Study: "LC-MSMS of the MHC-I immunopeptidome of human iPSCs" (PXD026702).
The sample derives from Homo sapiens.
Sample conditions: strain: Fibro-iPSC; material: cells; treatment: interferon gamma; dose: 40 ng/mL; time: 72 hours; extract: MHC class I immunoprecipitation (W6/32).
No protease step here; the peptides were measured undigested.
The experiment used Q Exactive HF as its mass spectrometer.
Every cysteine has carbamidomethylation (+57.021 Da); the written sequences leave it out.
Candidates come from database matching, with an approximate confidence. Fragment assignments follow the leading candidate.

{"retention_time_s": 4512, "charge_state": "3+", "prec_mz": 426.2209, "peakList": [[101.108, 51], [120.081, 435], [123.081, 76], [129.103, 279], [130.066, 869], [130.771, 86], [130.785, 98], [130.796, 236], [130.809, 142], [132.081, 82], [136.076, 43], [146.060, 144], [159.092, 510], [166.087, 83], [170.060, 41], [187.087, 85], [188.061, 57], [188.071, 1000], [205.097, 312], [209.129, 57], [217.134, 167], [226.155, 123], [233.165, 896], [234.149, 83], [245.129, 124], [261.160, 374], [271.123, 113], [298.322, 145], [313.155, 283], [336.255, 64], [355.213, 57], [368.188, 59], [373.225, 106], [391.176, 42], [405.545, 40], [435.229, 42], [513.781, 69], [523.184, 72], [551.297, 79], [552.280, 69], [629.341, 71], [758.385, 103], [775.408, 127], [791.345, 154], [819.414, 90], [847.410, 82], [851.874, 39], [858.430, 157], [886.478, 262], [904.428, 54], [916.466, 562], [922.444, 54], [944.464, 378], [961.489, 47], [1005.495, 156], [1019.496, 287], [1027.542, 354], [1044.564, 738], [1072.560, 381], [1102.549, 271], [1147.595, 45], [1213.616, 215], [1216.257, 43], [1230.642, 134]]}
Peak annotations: 205.097 [y1], 391.176 [y2], 791.345 [y5], 904.428 [y6], 226.155 [b2], 373.225 [b3], 886.478 [b7], 1072.560 [b8], 187.087 [y1-H2O], 209.129 [b2-NH3], 355.213 [b3-H2O], 435.229 [b7-NH3^2], 101.108 [a1], 1044.564 [a8], 629.341 [internal PFIDR], 758.385 [internal PFIDRE], 120.081 [immonium F], 159.092 [immonium W]
Possible peptides:
1) KPFIDREWW, 99%
Molecular formula: C63H85N15O14
Theoretical neutral mass: 1275.6400 Da
Mass error: +0.6 ppm
Intensity explained: 29%
Bonds covered: 5 of 8
Protein: Helicase-like transcription factor (HLTF, Q14527)
Position in protein: 606-614
Taxon: Homo sapiens
Measured neutral mass: 1275.641 Da
Order not shown by the fragments: K1-P2, D5-E7